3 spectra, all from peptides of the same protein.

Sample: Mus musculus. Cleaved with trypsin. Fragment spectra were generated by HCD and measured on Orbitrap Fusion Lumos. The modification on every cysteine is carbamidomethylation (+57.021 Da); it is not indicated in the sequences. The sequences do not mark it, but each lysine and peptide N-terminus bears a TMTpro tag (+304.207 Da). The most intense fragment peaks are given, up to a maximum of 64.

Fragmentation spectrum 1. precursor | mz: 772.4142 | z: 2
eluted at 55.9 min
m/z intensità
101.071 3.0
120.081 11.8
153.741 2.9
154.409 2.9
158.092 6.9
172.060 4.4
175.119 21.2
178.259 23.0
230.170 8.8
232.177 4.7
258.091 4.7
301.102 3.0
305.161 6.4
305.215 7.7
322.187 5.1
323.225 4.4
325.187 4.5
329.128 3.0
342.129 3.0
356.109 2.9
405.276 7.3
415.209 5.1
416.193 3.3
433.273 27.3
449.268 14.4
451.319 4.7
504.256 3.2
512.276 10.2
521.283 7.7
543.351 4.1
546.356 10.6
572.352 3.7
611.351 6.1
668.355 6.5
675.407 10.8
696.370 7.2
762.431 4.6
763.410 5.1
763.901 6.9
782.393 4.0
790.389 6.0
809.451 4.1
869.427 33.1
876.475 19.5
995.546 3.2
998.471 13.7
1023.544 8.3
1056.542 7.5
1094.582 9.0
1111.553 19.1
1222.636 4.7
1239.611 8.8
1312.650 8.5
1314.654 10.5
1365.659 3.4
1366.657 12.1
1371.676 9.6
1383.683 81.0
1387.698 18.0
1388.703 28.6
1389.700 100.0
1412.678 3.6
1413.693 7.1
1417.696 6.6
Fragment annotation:
mz,ion
101.071,imm. Q
120.081,imm. F
158.092,y1-NH3
175.119,y1
305.161,y2-NH3
305.215,cleaved tag
322.187,y2
405.276,a1
433.273,b1
504.256,y4-NH3
521.283,y4
546.356,b2
668.355,y5
675.407,b3
762.431,b4
763.410,parent-H2O²⁺
763.901,parent-NH3²⁺
782.393,y6
869.427,y7
876.475,b5
995.546,a6
998.471,y8
1023.544,b6
1094.582,b7
1111.553,y9
1222.636,b8
Putative peptide: QIESNFAQFR
Confidence: confident, 99%

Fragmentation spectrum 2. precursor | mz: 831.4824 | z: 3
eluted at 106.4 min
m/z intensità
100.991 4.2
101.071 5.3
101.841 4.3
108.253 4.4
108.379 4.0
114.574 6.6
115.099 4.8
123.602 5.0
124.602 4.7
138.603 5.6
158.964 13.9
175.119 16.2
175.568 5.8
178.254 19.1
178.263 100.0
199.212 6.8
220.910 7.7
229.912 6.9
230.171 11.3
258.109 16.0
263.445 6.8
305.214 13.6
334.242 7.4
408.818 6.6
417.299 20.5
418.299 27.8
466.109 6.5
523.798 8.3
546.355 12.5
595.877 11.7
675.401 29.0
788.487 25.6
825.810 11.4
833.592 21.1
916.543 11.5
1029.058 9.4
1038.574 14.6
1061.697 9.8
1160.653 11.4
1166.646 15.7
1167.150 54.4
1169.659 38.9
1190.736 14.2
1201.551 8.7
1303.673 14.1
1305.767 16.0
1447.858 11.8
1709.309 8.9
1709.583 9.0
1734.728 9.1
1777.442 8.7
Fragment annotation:
mz,ion
101.071,imm. Q
175.119,y1
258.109,internal-AAD
305.214,cleaved tag
417.299,y4²⁺
418.299,b1
546.355,b2
595.877,y7²⁺
675.401,b3
788.487,b4
825.810,parent-NH3³⁺
833.592,y4
916.543,b5
1029.058,y15-H2O²⁺
1061.697,y6
1169.659,b8-H2O
1190.736,y7
1305.767,y8
1447.858,y10
Putative peptide: LQELQEAADELDLKLR
Confidence: confident, 99%

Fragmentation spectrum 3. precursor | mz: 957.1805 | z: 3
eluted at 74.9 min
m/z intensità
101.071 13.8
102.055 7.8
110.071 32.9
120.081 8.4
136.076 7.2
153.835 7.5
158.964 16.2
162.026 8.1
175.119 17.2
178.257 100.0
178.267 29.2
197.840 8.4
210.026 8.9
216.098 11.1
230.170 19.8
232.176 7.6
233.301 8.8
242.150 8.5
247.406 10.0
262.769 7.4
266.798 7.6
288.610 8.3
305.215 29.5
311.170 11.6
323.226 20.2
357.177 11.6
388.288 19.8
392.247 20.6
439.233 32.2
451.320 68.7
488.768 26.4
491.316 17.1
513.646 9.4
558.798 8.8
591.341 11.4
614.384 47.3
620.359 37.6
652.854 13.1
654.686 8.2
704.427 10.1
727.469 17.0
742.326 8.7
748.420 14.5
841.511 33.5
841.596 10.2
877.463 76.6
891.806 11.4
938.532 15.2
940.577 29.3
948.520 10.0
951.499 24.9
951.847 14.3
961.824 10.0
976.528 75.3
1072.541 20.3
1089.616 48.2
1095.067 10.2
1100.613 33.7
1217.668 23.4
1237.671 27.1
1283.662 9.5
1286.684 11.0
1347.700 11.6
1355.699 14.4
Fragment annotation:
mz,ion
101.071,imm. Q
102.055,imm. E
110.071,imm. H
136.076,imm. Y
216.098,internal-QS
242.150,internal-IQ
305.215,cleaved tag
357.177,internal-VEQ
392.247,b1
451.320,y1
491.316,b2
614.384,y2
620.359,b3
727.469,y3
748.420,b4
841.511,y4
877.463,b5
940.577,y5
976.528,b6
1089.616,b7
1100.613,y6
1217.668,b8
1237.671,y7
1286.684,b9-H2O
Putative peptide: SVEQEVIQSQLSHCVNLYK
Confidence: probable, 90%

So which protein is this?
Dystrophin (Dmd, P11531).